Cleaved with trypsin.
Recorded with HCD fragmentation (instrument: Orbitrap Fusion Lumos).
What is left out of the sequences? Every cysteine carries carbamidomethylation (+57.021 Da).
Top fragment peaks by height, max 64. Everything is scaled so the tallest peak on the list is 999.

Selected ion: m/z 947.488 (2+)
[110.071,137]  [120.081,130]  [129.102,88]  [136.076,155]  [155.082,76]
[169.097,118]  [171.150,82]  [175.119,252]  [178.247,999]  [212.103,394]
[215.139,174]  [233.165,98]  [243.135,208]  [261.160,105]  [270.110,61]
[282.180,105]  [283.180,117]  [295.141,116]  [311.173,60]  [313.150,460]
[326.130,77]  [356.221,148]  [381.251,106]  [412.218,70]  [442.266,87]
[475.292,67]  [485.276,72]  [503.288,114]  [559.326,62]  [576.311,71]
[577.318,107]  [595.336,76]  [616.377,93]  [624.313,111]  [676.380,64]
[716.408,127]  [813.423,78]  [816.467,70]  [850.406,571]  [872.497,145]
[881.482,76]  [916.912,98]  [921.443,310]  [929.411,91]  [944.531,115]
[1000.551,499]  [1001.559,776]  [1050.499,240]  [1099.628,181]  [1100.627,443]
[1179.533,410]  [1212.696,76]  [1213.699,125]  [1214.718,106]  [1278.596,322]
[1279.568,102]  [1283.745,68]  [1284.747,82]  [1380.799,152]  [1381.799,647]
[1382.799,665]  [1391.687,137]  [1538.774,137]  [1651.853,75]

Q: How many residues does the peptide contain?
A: Number of residues: 17.

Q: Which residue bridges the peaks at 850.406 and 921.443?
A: That is a gap of 71.037, so it matches alanine (A) (residue mass 71.037).

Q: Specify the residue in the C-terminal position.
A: Arginine [R].

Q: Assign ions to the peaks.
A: 175.119 is y1; 624.313 is y6; 850.406 is y8; 921.443 is y9; 1050.499 is y10; 1179.533 is y11; 1278.596 is y12; 1391.687 is y13; 1538.774 is y14; 1651.853 is y15; 243.135 is b2; 356.221 is b3; 503.288 is b4; 616.377 is b5; 485.276 is b4-H2O; 215.139 is a2; 475.292 is a4; 120.081 is imm. F; 136.076 is imm. Y

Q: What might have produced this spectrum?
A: EIIFLVEEAPEGGYTAR [0.99]
Further peaks fit a co-eluting peptide: VVPNTPALVGAGVSALAAGAR (2+, m/z 946.04): 716.408 is y8; 872.497 is y10; 1099.628 is y13; 1283.745 is y15; 1380.799 is y16